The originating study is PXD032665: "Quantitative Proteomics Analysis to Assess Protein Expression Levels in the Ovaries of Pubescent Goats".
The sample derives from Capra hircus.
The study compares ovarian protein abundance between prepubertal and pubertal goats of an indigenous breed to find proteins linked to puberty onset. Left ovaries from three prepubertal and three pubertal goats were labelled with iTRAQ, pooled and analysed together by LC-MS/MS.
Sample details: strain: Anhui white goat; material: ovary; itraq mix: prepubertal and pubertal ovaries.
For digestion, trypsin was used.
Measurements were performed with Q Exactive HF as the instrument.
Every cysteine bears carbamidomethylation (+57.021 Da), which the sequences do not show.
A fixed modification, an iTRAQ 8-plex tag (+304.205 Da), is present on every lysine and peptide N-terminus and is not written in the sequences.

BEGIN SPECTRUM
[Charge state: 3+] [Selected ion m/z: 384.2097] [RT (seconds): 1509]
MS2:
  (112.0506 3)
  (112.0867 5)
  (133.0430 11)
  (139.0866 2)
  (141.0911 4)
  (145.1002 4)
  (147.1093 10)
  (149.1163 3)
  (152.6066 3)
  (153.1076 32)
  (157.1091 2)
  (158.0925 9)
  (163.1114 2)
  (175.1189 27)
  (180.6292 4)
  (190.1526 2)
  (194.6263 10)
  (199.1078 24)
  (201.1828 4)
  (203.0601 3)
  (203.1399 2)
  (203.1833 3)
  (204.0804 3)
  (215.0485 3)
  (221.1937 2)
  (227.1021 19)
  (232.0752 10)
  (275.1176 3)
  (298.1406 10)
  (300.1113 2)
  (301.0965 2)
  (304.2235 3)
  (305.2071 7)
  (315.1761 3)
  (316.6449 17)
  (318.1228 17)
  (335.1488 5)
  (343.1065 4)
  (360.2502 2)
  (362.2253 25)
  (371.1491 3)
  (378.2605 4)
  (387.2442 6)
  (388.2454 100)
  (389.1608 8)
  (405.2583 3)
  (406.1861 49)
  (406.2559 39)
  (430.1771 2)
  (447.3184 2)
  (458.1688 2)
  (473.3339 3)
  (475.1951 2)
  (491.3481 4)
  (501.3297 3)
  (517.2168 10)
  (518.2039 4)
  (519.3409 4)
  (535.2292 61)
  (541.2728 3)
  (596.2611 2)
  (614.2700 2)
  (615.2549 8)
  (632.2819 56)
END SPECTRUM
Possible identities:
* TIPEACR (99%)
Precursor error: -4.0 ppm
Explained intensity: 60%
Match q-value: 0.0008
From protein: Fibulin-5 (FBLN5, A0A8C2PBW8)
Species: Capra hircus
Order taken from the database: none
Peak identities: imm(R-NH3) 112.0867, imm(C(cam)) 133.0430, y1-H2O 157.1091, y1-NH3 158.0925, y1 175.1189, int(PE-CO) 199.1078, int(AC-CO) 204.0804, int(PE) 227.1021, int(AC) 232.0752, int(PEA) 298.1406, y5²⁺ 316.6449, y2-NH3 318.1228, y2 335.1488, y3-NH3 389.1608, y3 406.1861, b1 406.2559, int(PEAC) 458.1688, a2 491.3481, b2-H2O 501.3297, y4-H2O 517.2168, y4-NH3 518.2039, b2 519.3409, y4 535.2292, y5-H2O 614.2700, y5-NH3 615.2549, y5 632.2819